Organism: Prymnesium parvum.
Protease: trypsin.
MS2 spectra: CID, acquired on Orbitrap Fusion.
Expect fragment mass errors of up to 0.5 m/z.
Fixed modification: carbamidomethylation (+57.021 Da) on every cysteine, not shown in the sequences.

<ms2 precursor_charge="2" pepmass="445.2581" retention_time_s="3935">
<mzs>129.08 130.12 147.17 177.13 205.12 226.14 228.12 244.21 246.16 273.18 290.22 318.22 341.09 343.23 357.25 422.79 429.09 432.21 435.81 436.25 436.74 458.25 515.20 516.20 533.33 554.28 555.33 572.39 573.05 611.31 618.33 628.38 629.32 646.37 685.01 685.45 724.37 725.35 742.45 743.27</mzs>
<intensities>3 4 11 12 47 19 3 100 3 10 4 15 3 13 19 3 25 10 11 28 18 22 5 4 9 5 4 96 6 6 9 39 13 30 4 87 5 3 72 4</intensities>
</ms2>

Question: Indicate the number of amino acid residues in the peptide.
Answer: 8 residues.

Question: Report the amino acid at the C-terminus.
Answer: K, that is, lysine.

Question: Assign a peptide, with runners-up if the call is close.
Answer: FGINTLPK
Reliability: near certain
Close rivals: none in contention

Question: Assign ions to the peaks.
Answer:
y1-18: 129.08
y1-17: 130.12
y1: 147.17
a2: 177.13
b2: 205.12
y2-18: 226.14
y2: 244.21
a3: 290.22
b3: 318.22
y6(2+): 343.23
y3: 357.25
b4: 432.21
prec-18(2+): 436.25
y4: 458.25
b5-18: 515.20
b5: 533.33
y5-18: 554.28
y5: 572.39
b6-18: 628.38
b6: 646.37
y6: 685.45
y7-18: 724.37
y7: 742.45
y7+i: 743.27

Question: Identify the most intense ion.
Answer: The m/z 244.21 peak is y2, meaning the last 2 residues (PK), charge 1+.

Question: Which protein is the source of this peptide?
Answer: Uncharacterized protein (AB1Y20_018840, A0AB34JQK4), residues 30 to 37.

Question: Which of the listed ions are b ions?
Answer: b2, b3, b4, b5 and b6.

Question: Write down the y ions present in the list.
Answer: y1, y2, y3, y4, y5, y6 and y7.